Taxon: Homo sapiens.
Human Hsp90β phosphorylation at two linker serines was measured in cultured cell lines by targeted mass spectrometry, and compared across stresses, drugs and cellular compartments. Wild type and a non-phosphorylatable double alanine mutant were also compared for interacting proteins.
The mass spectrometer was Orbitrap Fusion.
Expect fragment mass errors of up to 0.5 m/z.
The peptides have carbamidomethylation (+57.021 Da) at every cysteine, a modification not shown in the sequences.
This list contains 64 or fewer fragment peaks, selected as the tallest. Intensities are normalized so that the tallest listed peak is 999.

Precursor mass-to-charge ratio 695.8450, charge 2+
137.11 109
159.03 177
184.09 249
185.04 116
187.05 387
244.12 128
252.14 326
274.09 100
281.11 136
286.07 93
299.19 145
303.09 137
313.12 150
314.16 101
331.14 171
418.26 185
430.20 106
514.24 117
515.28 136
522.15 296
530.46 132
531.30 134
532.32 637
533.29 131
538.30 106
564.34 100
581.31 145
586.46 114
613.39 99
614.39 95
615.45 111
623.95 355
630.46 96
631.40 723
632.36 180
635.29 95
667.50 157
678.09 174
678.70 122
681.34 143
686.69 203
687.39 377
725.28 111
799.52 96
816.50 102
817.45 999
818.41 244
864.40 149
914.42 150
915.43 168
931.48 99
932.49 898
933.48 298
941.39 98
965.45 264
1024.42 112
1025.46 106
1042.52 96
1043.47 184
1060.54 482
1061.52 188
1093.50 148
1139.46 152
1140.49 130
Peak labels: 137.11 -> y1-H2O | 159.03 -> immonium W | 184.09 -> b3-H2O | 252.14 -> y2 | 303.09 -> a4 | 313.12 -> b4-H2O | 331.14 -> b4 | 418.26 -> y3 | 514.24 -> y4-H2O | 515.28 -> y4-NH3 | 532.32 -> y4 | 533.29 -> y4 isotope | 613.39 -> y5-H2O | 623.95 -> y10^2 | 631.40 -> y5 | 632.36 -> y5 isotope | 667.50 -> y11^2 | 686.69 -> prec-H2O^2 | 817.45 -> y6 | 818.41 -> y6 isotope | 915.43 -> y7-NH3 | 932.49 -> y7 | 933.48 -> y7 isotope | 1042.52 -> y8-H2O | 1043.47 -> y8-NH3 | 1060.54 -> y8 | 1061.52 -> y8 isotope | 1139.46 -> b10 | 1140.49 -> b10 isotope
Interpretation: GSGEQDWVNR[+10.0083]PK[+8.0142], probability 99%
Modifications: a heavy SILAC label on R10 and a heavy SILAC label on K12
Monoisotopic mass: 1389.6756 Da
Error: -0.1 ppm
Bond coverage: 9 of 11
Protein: Interferon regulatory factor 2-binding protein 2 (IRF2BP2, Q7Z5L9)
Protein positions: 292-303
Taxon: Homo sapiens
Precursor neutral mass: 1389.675 Da